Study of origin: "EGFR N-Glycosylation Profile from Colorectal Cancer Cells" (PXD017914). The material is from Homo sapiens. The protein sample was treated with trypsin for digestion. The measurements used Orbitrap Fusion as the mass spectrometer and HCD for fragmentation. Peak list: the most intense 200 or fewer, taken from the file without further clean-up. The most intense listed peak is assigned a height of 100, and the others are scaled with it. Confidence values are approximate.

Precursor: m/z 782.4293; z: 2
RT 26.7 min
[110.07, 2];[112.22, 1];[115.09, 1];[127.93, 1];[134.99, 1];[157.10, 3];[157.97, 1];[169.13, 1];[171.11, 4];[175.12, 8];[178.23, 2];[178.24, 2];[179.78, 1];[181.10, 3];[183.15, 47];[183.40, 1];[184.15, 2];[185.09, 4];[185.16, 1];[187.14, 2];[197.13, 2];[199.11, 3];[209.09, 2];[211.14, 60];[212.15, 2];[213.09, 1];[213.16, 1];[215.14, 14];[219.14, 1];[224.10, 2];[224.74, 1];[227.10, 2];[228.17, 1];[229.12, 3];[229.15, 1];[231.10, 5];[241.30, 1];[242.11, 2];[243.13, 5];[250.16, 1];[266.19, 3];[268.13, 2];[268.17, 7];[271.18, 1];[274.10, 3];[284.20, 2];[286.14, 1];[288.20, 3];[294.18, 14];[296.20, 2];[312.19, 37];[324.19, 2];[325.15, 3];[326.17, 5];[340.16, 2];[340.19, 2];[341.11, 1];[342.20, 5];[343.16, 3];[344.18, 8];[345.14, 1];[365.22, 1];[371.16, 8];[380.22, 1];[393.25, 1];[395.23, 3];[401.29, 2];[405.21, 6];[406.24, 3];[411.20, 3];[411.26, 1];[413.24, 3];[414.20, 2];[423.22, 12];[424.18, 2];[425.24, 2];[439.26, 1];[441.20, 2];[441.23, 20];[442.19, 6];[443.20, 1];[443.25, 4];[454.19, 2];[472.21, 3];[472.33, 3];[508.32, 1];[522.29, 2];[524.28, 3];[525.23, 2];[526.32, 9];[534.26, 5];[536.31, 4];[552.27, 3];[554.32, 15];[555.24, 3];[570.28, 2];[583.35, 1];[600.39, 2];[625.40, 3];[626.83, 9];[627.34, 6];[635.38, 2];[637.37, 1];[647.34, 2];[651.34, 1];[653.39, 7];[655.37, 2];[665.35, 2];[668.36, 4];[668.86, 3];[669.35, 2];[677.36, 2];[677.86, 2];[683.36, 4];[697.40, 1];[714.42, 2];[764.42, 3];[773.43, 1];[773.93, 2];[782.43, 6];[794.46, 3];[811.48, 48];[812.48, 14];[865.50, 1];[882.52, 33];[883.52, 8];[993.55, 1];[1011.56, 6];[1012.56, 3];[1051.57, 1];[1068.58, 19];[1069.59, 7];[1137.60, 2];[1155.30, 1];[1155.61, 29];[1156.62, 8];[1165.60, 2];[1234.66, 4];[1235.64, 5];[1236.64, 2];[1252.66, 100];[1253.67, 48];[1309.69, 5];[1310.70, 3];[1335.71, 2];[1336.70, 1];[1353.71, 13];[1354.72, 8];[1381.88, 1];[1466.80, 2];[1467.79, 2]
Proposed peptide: PLTPSGEAPNQALLR
Probability correct: 99%
Modified residues: none
Formula: C68H114N20O22
Theoretical neutral mass: 1562.8417 Da
Explained intensity: 74%
Species: Homo sapiens
Stretches of unproven order: none
Fragment matches:
  175.12 y1
  288.20 y2
  401.29 y3
  472.33 y4
  600.39 y5
  714.42 y6
  811.48 y7
  406.24 y7 2+
  882.52 y8
  1011.56 y9
  1068.58 y10
  1155.61 y11
  1252.66 y12
  626.83 y12 2+
  1353.71 y13
  677.36 y13 2+
  1466.80 y14
  211.14 b2
  312.19 b3
  271.18 y2-NH3
  583.35 y5-NH3
  697.40 y6-NH3
  794.46 y7-NH3
  865.50 y8-NH3
  993.55 y9-H2O
  1137.60 y11-H2O
  1234.66 y12-H2O
  1235.64 y12-NH3
  1335.71 y13-H2O
  668.36 y13-H2O 2+
  294.18 b3-H2O
  183.15 a2
  284.20 a3
  773.43 prec-H2O 2+
  782.43 prec 2+
  157.10 int(PS-CO)
  171.11 int(TP-CO)
  181.10 int(TP-H2O)
  185.09 int(PS)
  187.14 int(LT-CO)
  197.13 int(LT-H2O)
  199.11 int(TP)
  215.14 int(LT)
  224.10 int(PSG-H2O)
  242.11 int(PSG)
  268.13 int(TPS-H2O)
  274.10 int(SGE)
  286.14 int(TPS)
  340.16 int(PNQ)
  343.16 int(TPSG)
  345.14 int(SGEA)
  371.16 int(PSGE)
  411.20 int(APNQ)
  442.19 int(PSGEA)
  524.28 int(PNQAL)
  637.37 int(PNQALL)
  184.15 a2 isotope
  212.15 b2 isotope
  443.20 int(PSGEA) isotope
  627.34 y12 2+ isotope
  668.86 y13-H2O 2+ isotope
  677.86 y13 2+ isotope
  773.93 prec-H2O 2+ isotope
  812.48 y7 isotope
  883.52 y8 isotope
  1012.56 y9 isotope
  1069.59 y10 isotope
  1156.62 y11 isotope
  1236.64 y12-NH3 isotope
  1253.67 y12 isotope
  1354.72 y13 isotope